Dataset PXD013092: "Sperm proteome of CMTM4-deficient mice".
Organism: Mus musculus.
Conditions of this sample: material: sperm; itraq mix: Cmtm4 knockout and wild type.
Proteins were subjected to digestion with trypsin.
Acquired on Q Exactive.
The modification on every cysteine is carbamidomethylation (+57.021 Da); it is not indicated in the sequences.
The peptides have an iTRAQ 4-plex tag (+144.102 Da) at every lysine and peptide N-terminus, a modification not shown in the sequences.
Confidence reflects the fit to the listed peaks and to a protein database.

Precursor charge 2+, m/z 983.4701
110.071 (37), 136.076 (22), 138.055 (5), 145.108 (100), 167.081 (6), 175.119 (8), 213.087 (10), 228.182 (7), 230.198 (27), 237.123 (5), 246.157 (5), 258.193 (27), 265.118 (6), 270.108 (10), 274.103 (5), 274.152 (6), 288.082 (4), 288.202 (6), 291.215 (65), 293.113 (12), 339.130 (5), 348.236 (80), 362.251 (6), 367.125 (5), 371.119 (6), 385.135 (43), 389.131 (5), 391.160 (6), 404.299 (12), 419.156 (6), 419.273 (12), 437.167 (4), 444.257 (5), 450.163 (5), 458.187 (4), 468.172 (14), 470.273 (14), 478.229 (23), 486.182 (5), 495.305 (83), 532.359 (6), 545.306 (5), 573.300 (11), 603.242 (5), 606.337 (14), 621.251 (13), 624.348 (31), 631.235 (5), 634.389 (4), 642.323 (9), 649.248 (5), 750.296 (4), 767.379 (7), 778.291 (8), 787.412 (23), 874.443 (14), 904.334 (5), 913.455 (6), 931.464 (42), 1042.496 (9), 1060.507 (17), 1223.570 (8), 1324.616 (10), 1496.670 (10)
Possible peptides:
#1 LPN[Deamidated]GDTYEGSYEFGK [0.98]
PTMs: deamidation on N3 | Monoisotopic mass: 1964.9247 Da | Precursor error: +0.5 ppm | Bond coverage: 12 of 14 | Order taken from the database: P2-N3, G4-D5
Fragment matches:
136.076	imm. Y
145.108	cleaved tag
213.087	internal PN[Deamidated]
230.198	a1
237.123	internal TY-28
258.193	b1
265.118	internal TY
270.108	internal PN[Deamidated]G
274.103	internal GDT
288.082	internal N[Deamidated]GD
291.215	y1
293.113	internal YE
348.236	y2
385.135	internal PN[Deamidated]GD
389.131	internal N[Deamidated]GDT
437.167	internal GDTY
470.273	b3
486.182	internal PN[Deamidated]GDT
495.305	y3
606.337	y4-18
624.348	y4
642.323	b5
649.248	internal PN[Deamidated]GDTY
787.412	y5
874.443	y6
913.455	y7-18
931.464	y7
1042.496	y8-18
1060.507	y8
1223.570	y9
1324.616	y10
1496.670	y12